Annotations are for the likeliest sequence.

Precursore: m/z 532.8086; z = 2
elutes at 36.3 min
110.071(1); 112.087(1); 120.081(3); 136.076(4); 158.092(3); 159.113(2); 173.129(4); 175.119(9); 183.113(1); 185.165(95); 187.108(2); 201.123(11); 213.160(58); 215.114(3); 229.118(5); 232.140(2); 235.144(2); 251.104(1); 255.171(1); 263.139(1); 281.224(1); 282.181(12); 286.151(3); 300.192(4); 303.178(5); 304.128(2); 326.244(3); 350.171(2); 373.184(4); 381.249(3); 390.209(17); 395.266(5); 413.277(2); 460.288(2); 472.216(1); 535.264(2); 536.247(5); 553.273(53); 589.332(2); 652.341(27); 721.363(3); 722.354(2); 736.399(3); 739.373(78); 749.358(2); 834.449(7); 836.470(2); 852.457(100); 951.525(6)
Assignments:
| m/z | ion |
|---|---|
| 112.087 | immonium R-NH3 |
| 136.076 | immonium Y |
| 158.092 | y1-NH3 |
| 159.113 | int(SV-CO) |
| 173.129 | int(LS-CO) |
| 175.119 | y1 |
| 183.113 | int(LS-H2O) |
| 185.165 | a2 |
| 187.108 | int(SV) |
| 201.123 | int(LS) |
| 213.160 | b2 |
| 215.114 | y2-NH3 |
| 232.140 | y2 |
| 235.144 | int(VY-CO) |
| 251.104 | int(YS) |
| 263.139 | int(VY) |
| 282.181 | int(VLS-H2O) |
| 286.151 | y3-NH3 |
| 300.192 | int(VLS) |
| 303.178 | y3 |
| 326.244 | b3 |
| 350.171 | int(SVY) |
| 373.184 | y4-NH3 |
| 390.209 | y4 |
| 395.266 | b4-H2O |
| 413.277 | b4 |
| 535.264 | y5-H2O |
| 536.247 | y5-NH3 |
| 553.273 | y5 |
| 652.341 | y6 |
| 721.363 | y7-H2O |
| 722.354 | y7-NH3 |
| 739.373 | y7 |
| 834.449 | y8-H2O |
| 852.457 | y8 |
| 951.525 | y9 |
Putative IDs: {"LVLSVYSAGR": "secure"}
PTMs: none | Formula: C48H81N13O14 | Theoretical neutral mass: 1063.6026 Da | Precursor error: +0.0 ppm | Precursor neutral mass: 1063.603 Da

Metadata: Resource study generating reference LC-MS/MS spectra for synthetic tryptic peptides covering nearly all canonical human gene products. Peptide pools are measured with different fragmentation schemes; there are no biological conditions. Recorded for this sample: run type: standard. The fragmentation method was HCD. Source: synthetic peptides.